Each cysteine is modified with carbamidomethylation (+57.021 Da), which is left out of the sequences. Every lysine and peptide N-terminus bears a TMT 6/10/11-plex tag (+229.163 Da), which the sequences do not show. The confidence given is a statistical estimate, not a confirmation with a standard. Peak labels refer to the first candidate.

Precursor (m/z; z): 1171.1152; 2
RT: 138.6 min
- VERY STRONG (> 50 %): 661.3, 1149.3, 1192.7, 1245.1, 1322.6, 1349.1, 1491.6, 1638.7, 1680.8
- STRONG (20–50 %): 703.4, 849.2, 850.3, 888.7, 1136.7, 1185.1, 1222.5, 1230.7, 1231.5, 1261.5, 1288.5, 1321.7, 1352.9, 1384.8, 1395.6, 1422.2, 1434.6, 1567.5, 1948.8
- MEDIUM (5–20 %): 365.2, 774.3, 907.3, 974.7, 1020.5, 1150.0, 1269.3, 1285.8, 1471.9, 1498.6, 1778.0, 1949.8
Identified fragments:
* 661.3 = y4
* 774.3 = y5 +L
* 888.7 = y6 +N
* 1149.3 = y8 +CT
* 1321.7 = y10 +GD
* 1434.6 = y11 +I
* 1491.6 = y12 +G
* 1638.7 = y13 +F
* 703.4 = b4
* 850.3 = b5 +F
* 907.3 = b6 +G
* 1020.5 = b7 +I
* 1192.7 = b9 +GD
* 1567.5 = b12 +CTN
* 1680.8 = b13 +L
* 1778.0 = b14 +P
* 365.2 = a1
* 1948.8 = y16 or b16-NH3
Matches:
* YPNVFGIGDCTNLPTSK (very high)
PTMs: only the fixed ones | Calculated monoisotopic mass: 2340.2190 Da | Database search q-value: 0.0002 | Protein: Sulfide:quinone oxidoreductase, mitochondrial (SQOR, Q9Y6N5) | Taxon: Homo sapiens

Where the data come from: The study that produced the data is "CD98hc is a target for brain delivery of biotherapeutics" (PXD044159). Source organism: Homo sapiens. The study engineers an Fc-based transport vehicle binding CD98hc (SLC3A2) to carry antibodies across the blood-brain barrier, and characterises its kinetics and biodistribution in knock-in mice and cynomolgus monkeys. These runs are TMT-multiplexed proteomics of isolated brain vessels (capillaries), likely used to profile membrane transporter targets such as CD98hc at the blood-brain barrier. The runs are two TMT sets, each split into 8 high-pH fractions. The digestion used trypsin. Instrument: Orbitrap Fusion, CID. MS2 resolution: low (0.5 m/z tolerance).